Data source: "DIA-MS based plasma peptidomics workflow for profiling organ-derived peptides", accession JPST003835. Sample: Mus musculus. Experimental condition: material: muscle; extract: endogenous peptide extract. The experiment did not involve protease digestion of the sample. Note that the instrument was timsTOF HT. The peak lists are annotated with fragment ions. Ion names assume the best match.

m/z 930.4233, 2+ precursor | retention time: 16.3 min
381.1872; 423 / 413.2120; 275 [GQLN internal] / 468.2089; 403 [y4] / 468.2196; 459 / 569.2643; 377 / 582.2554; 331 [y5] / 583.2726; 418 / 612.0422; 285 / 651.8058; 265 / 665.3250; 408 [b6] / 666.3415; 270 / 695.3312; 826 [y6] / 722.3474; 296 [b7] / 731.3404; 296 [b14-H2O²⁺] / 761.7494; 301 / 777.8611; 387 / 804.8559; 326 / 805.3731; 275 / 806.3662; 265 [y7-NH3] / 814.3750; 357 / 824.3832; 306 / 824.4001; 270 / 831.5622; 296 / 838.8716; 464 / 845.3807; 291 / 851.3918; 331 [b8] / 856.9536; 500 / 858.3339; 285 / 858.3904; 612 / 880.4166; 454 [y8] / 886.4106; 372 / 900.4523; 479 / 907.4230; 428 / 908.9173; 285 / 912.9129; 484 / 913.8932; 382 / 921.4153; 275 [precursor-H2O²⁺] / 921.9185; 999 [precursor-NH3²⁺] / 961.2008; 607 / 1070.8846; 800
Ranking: {"GQTKSYGEEGQLNSFSQ": "90%"}
Mods: none; Precursor error: -0.7 ppm; Bond coverage: 7 of 16; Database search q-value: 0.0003; Neutral mass: 1858.832 Da